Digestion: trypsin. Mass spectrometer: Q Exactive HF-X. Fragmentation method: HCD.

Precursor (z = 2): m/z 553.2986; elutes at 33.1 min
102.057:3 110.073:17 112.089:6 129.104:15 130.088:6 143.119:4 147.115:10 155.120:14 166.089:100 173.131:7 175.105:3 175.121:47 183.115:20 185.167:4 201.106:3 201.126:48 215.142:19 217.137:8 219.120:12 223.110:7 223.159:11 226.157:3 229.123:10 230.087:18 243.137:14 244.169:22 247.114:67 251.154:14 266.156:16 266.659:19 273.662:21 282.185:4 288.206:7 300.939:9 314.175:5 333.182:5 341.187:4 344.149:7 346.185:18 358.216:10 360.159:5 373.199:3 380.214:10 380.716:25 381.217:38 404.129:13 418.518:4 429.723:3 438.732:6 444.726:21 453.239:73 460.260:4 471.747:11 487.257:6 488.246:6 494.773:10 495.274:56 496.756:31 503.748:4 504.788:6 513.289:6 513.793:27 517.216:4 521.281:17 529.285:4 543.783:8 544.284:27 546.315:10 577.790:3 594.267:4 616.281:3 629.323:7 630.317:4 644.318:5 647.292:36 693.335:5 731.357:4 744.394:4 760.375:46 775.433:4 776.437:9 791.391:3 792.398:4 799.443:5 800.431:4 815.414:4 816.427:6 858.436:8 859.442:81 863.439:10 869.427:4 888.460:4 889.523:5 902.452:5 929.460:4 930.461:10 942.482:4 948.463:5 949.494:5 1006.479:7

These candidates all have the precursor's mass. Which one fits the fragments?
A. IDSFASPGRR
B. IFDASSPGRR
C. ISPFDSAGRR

Answer: C
Ion matches (b and y): 2 for A, 2 for B and 6 for C.

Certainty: 0.95
Assigned peaks:
- 453.239: y8 2+
- 201.126: b2
- 175.121: y1
- 496.756: y9 2+
- 273.662: y5 2+
- 444.726: y8-NH3 2+
- 183.115: b2-H2O
- 546.315: y5
- 173.131: a2
- 112.089: imm(R-NH3)
- 488.246: y9-NH3 2+
- 360.159: PFD internal
- 644.318: y6-NH3
- 791.391: y7-NH3
Probable second peptide in the scan: VM[+15.9949]VIC[+57.0215]ENPK (2+, m/z 553.28): y1 147.115, y2 244.169, b2 247.114, b3 346.185, y3 358.216, y4 487.257, y5 647.292, y6 760.375, y7 859.442, y8 1006.479